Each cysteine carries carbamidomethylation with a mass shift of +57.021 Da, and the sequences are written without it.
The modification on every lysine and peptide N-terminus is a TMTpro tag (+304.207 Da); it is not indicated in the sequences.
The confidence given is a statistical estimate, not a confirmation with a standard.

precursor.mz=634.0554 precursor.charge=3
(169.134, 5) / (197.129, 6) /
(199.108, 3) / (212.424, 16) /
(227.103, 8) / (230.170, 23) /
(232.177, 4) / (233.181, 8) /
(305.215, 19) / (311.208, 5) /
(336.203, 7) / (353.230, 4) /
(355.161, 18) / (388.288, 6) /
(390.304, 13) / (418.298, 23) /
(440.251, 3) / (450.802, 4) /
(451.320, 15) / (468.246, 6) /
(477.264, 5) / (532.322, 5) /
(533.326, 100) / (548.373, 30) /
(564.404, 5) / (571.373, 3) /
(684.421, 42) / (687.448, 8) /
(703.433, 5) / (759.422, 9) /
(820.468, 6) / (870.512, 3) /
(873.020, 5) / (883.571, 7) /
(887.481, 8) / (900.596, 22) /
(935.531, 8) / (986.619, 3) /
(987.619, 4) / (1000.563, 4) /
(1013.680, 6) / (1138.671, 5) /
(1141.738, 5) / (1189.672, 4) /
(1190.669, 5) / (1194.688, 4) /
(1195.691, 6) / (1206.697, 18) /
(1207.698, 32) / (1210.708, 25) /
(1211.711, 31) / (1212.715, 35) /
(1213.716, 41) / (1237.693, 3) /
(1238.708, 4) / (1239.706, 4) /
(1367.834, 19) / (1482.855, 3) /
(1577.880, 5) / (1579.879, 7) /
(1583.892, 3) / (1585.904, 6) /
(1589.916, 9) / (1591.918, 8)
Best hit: LDPEQLPVRPK - near certain
Formula: C74[13C]14H148N18[15N]4O23; Calculated monoisotopic mass: 1899.1439 Da; Precursor error: +0.3 ppm; Explained intensity: 51%; Source protein: CD2-associated protein (Cd2ap, F1LRS8); Residues: 447-457; Residues the ladder does not order: P3-E4, P7-R9
Peak annotations: y1 +K 451.320, y2 +P 548.373, y5 +PVR 900.596, y5++ 450.802, y6 +L 1013.680, y7 +Q 1141.738, y7++ 571.373, y9 +PE 1367.834, y9++ 684.421, y10 +D 1482.855, b1 +L 418.298, b2 +D 533.326, b4 +PE 759.422, b5 +Q 887.481, b6 +L 1000.563, y3-NH3 687.448, y5-NH3 883.571, a1 390.304, int(PV-CO) 169.134, int(PV) 197.129, int(PE-CO) 199.108, int(PE) 227.103, int(PVR) 353.230, int(PEQ) 355.161, int(PEQL) 468.246, cleaved tag 305.215

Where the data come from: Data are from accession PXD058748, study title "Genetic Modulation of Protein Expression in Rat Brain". Sample species: Rattus norvegicus. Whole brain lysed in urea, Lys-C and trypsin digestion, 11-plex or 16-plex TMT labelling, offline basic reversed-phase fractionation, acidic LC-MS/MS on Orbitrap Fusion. The proteins were cleaved with trypsin. Instrument and fragmentation method: Orbitrap Fusion, HCD.